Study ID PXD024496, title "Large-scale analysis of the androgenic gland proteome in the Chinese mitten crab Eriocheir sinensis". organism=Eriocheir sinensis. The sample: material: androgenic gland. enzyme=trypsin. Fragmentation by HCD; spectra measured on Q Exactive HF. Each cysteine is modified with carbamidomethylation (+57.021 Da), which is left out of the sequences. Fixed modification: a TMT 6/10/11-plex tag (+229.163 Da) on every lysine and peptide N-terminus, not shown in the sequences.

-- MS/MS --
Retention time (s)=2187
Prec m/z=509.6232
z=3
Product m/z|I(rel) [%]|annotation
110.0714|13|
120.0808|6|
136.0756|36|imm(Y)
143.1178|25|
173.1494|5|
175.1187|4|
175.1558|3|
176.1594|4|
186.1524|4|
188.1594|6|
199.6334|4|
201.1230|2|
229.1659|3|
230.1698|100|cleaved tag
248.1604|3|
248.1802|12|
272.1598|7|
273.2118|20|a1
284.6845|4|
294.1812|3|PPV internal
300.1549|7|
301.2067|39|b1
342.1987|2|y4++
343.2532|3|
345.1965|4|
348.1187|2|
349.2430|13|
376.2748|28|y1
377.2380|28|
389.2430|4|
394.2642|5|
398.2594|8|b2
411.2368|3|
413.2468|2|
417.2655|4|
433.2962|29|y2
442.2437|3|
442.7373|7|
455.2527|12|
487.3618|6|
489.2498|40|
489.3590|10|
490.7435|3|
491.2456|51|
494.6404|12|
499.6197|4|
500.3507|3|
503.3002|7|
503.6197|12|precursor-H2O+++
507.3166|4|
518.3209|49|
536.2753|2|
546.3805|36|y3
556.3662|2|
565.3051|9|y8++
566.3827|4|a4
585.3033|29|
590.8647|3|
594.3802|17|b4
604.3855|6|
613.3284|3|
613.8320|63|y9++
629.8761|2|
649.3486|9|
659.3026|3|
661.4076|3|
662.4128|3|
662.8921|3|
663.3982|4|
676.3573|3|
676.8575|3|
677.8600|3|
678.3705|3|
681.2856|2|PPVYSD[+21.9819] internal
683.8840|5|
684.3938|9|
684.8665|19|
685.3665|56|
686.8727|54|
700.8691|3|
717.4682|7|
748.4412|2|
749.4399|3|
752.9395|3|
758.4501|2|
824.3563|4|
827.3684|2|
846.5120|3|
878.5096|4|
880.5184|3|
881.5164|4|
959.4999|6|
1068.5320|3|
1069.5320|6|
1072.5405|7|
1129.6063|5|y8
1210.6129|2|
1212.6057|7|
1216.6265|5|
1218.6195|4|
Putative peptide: APPVYSDLGK, carrying a sodium ion in place of a proton (+21.982 Da) at an undetermined site (high)